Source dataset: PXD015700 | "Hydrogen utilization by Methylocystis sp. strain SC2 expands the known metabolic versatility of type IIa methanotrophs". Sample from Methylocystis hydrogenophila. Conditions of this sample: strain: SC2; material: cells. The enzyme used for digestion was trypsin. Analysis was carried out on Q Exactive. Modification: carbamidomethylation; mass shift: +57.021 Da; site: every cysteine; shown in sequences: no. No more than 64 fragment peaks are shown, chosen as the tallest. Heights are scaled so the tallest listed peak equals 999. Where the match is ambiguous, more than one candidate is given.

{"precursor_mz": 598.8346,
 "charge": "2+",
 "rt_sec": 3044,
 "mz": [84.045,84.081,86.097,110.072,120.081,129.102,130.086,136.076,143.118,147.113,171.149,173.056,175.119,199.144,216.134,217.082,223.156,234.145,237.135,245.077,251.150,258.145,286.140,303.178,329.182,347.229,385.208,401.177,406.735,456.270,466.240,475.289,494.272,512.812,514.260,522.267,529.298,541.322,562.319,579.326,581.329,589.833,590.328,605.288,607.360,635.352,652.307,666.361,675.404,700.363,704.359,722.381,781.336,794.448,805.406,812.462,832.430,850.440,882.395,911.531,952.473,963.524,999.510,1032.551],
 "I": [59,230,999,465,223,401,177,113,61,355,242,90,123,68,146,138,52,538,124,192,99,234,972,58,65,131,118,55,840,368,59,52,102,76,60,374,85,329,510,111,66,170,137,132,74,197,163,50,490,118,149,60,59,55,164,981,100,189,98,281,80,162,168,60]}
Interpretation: DGLVHISQLSK
Confidence: 0.99
PTMs: none | Chemical formula: C52H89N15O17 | Precursor mass error: -1.2 ppm | Backbone bonds with an ion: 10 of 10
Peak annotations: 84.045 imm(Q-NH3), 84.081 imm(K-NH3), 86.097 imm(L/I), 110.072 imm(H), 129.102 y1-H2O+, 130.086 y1-NH3+, 147.113 y1+, 173.056 b2+, 216.134 y2-H2O+, 223.156 int. HI-CO, 234.145 y2+, 237.135 int. VH, 251.150 int. HI, 258.145 a3+, 286.140 b3+, 329.182 int. ISQ, 347.229 y3+, 385.208 b4+, 406.735 y7++, 456.270 y8++, 466.240 int. HISQ, 475.289 y4+, 494.272 a5+, 512.812 y9++, 522.267 b5+, 541.322 y10++, 562.319 y5+, 589.833 precursor-H2O++, 590.328 precursor-NH3++, 607.360 a6+, 635.352 b6+, 675.404 y6+, 722.381 b7+, 794.448 y7-H2O+, 812.462 y7+, 832.430 b8-H2O+, 850.440 b8+, 911.531 y8+, 963.524 b9+, 1032.551 b10-H2O+